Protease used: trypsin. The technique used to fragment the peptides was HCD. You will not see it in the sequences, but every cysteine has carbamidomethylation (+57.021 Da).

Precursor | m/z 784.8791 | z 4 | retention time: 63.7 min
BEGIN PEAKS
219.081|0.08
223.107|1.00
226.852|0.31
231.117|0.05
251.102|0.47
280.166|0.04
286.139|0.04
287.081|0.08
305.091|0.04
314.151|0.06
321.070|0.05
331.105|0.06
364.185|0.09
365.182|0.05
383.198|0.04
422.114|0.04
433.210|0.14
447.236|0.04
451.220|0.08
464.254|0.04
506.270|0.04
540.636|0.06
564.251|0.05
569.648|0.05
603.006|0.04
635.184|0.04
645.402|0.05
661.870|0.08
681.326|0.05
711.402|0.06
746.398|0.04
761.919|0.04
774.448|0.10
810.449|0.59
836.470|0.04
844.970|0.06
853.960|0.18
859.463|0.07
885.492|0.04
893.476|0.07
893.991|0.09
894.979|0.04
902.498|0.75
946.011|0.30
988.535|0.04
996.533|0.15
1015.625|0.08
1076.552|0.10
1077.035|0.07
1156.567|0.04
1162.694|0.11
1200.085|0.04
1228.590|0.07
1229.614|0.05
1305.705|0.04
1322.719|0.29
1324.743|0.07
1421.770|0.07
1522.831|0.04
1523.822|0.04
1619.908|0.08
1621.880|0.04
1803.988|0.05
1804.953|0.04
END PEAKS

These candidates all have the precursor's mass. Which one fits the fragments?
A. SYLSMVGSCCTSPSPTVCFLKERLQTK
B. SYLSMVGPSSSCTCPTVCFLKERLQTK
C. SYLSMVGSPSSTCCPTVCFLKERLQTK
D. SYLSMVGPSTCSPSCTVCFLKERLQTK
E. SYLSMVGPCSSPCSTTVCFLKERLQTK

A

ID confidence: confident
Fragment matches: 219.081 [internal SM] | 223.107 [a2] | 231.117 [internal MV] | 251.102 [b2] | 286.139 [internal TSP] | 287.081 [internal GSC-H2O] | 305.091 [internal GSC] | 321.070 [internal CC] | 364.185 [b3] | 422.114 [internal CCT] | 433.210 [b4-H2O] | 451.220 [b4] | 540.636 [y13+++] | 564.251 [b5-H2O] | 569.648 [y14+++] | 645.402 [y5] | 661.870 [y10++] | 681.326 [b6] | 711.402 [y11++] | 761.919 [y12++] | 774.448 [y6] | 810.449 [y13++] | 844.970 [y14-H2O++] | 853.960 [y14++] | 893.476 [y15-H2O++] | 893.991 [y15-NH3++] | 902.498 [y15++] | 946.011 [y16++] | 996.533 [y17++] | 1015.625 [y8] | 1076.552 [y18++] | 1156.567 [y19++] | 1162.694 [y9] | 1200.085 [y20++] | 1228.590 [y21++] | 1305.705 [y10-NH3] | 1322.719 [y10] | 1421.770 [y11] | 1522.831 [y12] | 1523.822 [y12 iso1] | 1619.908 [y13] | 1803.988 [y15]